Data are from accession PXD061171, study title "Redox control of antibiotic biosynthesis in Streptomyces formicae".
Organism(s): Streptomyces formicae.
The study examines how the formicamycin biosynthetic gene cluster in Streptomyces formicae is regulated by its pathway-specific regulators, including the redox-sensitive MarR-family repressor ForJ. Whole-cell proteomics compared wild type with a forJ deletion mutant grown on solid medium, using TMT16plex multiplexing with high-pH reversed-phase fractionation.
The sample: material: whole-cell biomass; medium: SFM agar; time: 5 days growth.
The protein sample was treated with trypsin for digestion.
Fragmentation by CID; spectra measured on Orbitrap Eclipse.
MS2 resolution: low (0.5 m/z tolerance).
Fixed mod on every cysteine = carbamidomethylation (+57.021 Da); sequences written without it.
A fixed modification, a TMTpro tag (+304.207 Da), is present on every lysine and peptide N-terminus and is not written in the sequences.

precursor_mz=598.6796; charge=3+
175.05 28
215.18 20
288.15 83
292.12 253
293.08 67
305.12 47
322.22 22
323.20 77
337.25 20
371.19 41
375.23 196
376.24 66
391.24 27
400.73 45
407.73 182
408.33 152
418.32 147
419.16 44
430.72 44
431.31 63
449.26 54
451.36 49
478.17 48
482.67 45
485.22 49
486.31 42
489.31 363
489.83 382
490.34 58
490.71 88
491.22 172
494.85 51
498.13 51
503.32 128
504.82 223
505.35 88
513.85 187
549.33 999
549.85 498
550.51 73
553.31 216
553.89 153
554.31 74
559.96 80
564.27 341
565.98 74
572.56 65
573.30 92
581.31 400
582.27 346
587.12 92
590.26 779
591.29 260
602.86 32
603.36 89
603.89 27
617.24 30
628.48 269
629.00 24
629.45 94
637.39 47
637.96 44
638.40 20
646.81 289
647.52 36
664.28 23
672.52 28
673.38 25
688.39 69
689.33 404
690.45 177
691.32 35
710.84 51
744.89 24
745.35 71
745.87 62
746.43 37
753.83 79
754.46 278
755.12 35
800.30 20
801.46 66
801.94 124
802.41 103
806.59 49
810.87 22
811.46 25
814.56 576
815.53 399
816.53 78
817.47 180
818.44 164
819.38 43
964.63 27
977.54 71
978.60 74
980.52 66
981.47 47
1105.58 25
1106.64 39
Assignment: LPLWYQVSQSLR
Match confidence: 99%
Elemental formula: C78[13C]7H133N19[15N]2O21 | Mass error: +0.5 ppm | Intensity explained: 37% | Cleavages seen: 10 of 11 | Measured neutral mass: 1793.017 Da | Order taken from the database: P2-L3
Fragment annotation:
y5	590.26
b4	814.56
y6 or y11²⁺	689.33
b5²⁺	489.31
b8²⁺	646.81
b3	628.48
y5 iso1	591.29
b6²⁺	553.31
y3	375.23
b4²⁺	407.73
y7	817.47
y8²⁺	491.22
b1	418.32
y4	503.32
y5-NH3	573.30
b7²⁺	603.36
y2	288.15
b5	977.54
y3 iso1	376.24
y8	980.52
y8 iso1	981.47
b1 iso1	419.16
y1	175.05
b6	1105.58